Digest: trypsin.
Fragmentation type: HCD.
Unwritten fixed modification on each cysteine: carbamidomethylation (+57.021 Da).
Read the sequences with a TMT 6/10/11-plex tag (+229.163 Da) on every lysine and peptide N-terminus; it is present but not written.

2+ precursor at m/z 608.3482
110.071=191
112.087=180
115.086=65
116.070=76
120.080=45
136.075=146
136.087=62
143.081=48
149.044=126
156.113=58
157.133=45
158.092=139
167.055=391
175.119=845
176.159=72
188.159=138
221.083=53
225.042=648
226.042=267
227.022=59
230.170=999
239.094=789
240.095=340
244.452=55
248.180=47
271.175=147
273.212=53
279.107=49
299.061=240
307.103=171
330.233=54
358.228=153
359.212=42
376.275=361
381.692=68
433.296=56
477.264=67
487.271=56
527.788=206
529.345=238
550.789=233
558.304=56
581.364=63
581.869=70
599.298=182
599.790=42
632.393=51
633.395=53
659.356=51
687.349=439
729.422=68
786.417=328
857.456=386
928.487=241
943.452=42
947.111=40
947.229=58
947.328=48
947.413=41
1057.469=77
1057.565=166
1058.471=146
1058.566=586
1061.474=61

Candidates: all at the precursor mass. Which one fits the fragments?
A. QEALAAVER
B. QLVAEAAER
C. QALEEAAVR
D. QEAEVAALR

Which one? D, QEAEVAALR.

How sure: 0.99
Fragment ions: immonium R-17 = 112.087; y1-17 = 158.092; y1 = 175.119; tag ion = 230.170; y2-17 = 271.175; a1 = 330.233; b1 = 358.228; b2 = 487.271; y5 = 529.345; b3 = 558.304; a4 = 659.356; b4 = 687.349; y7 = 729.422; b5 = 786.417; b6 = 857.456; b7 = 928.487